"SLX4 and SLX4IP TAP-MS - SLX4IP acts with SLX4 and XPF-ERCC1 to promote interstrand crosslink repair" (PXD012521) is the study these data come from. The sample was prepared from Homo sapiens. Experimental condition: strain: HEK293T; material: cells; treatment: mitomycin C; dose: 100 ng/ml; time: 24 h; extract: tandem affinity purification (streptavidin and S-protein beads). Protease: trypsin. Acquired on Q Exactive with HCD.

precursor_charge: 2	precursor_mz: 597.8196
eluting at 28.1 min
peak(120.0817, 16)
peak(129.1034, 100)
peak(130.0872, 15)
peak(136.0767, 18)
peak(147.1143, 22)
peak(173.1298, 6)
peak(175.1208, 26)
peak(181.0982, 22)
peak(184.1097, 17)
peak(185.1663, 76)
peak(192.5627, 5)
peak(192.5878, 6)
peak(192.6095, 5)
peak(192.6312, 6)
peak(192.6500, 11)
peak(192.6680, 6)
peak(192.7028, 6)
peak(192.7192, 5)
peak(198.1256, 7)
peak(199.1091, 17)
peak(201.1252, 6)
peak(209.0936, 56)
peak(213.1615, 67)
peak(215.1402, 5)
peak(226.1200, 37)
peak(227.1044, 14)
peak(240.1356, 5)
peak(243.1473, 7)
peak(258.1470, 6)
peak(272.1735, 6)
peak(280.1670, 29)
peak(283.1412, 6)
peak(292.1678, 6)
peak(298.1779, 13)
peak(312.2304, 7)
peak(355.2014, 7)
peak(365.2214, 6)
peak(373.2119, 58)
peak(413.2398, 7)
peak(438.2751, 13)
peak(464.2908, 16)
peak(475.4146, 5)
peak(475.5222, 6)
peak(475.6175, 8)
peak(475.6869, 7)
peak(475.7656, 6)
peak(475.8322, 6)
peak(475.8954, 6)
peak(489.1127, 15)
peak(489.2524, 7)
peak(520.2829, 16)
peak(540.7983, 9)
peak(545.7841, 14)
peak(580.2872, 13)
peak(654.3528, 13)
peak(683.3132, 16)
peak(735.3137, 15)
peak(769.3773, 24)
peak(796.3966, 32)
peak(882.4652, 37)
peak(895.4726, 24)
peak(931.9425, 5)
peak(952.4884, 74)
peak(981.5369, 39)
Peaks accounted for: {"147.11": "y1", "373.21": "y3", "520.28": "y4", "683.31": "y5", "796.40": "y6", "895.47": "y7", "952.49": "y8", "540.80": "y9²⁺", "243.15": "b2", "129.10": "y1-H2O", "130.09": "y1-NH3", "258.15": "y2-H2O", "355.20": "y3-H2O", "226.12": "b2-NH3", "283.14": "b3-NH3", "272.17": "a3", "120.08": "immonium F"}
Assignment: NKGVLM[+31.9898]FPEK (90%)
PTMs: dioxidation on M6 | Formula: C53H87N13O16S | Theoretical neutral mass: 1193.6114 Da | Precursor mass error: +11.0 ppm | Cleavages seen: 8 of 9 | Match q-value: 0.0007 | Species: Homo sapiens | Neutral mass: 1193.625 Da